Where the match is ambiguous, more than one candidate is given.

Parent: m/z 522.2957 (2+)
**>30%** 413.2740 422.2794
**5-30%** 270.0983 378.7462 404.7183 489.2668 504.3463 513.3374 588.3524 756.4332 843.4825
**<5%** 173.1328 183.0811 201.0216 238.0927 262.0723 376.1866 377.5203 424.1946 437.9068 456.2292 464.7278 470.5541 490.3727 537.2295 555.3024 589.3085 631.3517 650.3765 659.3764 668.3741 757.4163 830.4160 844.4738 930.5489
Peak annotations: 173.1328 = a2, 376.1866 = y3, 456.2292 = b5, 489.2668 = y4, 555.3024 = b6, 588.3524 = y5, 650.3765 = b7-H2O, 659.3764 = y6, 668.3741 = b7, 756.4332 = y7, 843.4825 = y8, 844.4738 = y8 M+1
Peptide call: LSSPAVLNSR [firm]
Modifications: none
Molecular formula: C44H78N14O15
Theoretical neutral mass: 1042.5771 Da
Error: -0.2 ppm
Share of listed intensity explained: 24%
Cleavages seen: 6 of 9
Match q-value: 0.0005
Source protein: trypsin (PRSS2, A0A4X1UYH1)
Measured neutral mass: 1042.577 Da

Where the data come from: Enzymatic digestion was performed using trypsin. Setup: LTQ Orbitrap Velos, CID.